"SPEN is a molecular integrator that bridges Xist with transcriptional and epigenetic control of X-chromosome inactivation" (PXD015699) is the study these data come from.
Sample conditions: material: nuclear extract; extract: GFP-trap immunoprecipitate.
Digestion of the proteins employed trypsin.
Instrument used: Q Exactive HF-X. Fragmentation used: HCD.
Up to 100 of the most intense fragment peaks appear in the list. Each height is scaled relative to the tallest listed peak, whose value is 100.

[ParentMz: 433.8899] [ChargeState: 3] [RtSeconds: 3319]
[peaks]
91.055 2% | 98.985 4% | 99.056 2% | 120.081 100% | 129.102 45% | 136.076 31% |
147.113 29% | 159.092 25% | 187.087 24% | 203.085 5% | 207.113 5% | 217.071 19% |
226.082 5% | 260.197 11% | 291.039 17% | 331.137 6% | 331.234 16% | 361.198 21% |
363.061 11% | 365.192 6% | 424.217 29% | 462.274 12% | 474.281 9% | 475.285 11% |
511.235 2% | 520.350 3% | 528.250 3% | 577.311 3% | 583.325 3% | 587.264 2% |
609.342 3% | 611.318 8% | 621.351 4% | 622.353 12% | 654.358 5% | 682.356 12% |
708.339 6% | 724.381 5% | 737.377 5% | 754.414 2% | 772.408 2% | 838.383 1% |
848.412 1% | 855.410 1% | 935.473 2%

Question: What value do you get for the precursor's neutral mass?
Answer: Take the m/z, subtract 1.00728, multiply what remains by 3, and you get 1298.648 Da.

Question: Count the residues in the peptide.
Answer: Its length is 10 residues.

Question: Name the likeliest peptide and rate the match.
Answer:
1. NIHYYFMALK | near certain

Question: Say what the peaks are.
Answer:
120.081 → immonium F
129.102 → y1-H2O+
136.076 → immonium Y
147.113 → y1+
203.085 → internal MA
260.197 → y2+
331.234 → y3+
365.192 → b3+
462.274 → y4+
511.235 → b4-NH3+
609.342 → y5+
772.408 → y6+
838.383 → b6+
935.473 → y7+

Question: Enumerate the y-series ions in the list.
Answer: y1, y2, y3, y4, y5, y6 and y7.